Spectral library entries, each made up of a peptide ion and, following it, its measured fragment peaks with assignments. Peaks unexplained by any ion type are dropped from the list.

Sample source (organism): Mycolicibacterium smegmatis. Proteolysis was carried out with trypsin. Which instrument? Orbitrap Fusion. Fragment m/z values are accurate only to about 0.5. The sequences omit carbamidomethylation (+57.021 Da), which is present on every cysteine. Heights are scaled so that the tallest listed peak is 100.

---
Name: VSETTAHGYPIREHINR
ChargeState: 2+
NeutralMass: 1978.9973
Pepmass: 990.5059
mass_to_charge: [175.2, 272.1, 289.2, 539.4, 540.3, 571.3, 628.1, 668.3, 696.3, 698.4, 726.4, 732.0, 782.6, 783.5, 784.6, 833.0, 1017.6, 1034.7, 1237.7]
height: [100, 21, 16, 65, 20, 15, 21, 19, 25, 16, 19, 30, 18, 20, 12, 62, 52, 15, 31]
annotation: ["y1", "y2-NH3", "y2", "y4", "y4 13C", "b6-H2O", "y10²⁺", "y5", "y11²⁺", "a7", "b7", "y12²⁺", "y13²⁺", "b8", "b8 13C", "y14²⁺", "y8-NH3", "y8", "y10-NH3"]
Confidence: 99%

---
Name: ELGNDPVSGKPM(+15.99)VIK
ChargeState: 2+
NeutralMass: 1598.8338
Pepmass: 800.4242
mass_to_charge: [129.1, 147.2, 215.2, 225.2, 243.1, 260.2, 529.3, 536.5, 603.4, 604.4, 788.5, 875.5, 1071.7]
height: [59, 45, 100, 45, 21, 23, 25, 72, 67, 30, 28, 40, 63]
annotation: ["y1-H2O", "y1", "a2", "b2-H2O", "b2", "y2", "b5", "y10²⁺", "y5", "y5 13C", "y7", "y8", "y10"]
Confidence: 99%

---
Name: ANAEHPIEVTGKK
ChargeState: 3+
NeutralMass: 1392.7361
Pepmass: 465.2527
mass_to_charge: [129.1, 147.1, 158.1, 169.1, 186.1, 275.3, 332.3, 433.3, 434.3, 495.8, 505.0, 532.4, 605.1, 661.5, 774.4, 871.5, 872.6]
height: [80, 24, 13, 35, 72, 12, 19, 49, 10, 16, 31, 24, 14, 28, 17, 100, 50]
annotation: ["y1-H2O", "y1", "a2", "b2-NH3", "b2", "y2", "y3", "y4", "y4 13C", "y9-H2O²⁺", "y9²⁺", "y5", "y11²⁺", "y6", "y7", "y8", "y8 13C"]
Confidence: 99%

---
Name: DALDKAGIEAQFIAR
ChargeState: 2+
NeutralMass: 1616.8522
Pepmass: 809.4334
mass_to_charge: [159.1, 175.1, 187.1, 300.2, 415.2, 602.5, 614.4, 659.9, 705.5, 834.5, 1004.6, 1075.6, 1076.6]
height: [34, 66, 45, 21, 25, 21, 31, 25, 29, 41, 100, 80, 33]
annotation: ["a2", "y1", "b2", "b3", "b4", "y11²⁺", "b6", "y12²⁺", "y6", "y7", "y9", "y10", "y10 13C"]
Confidence: 99%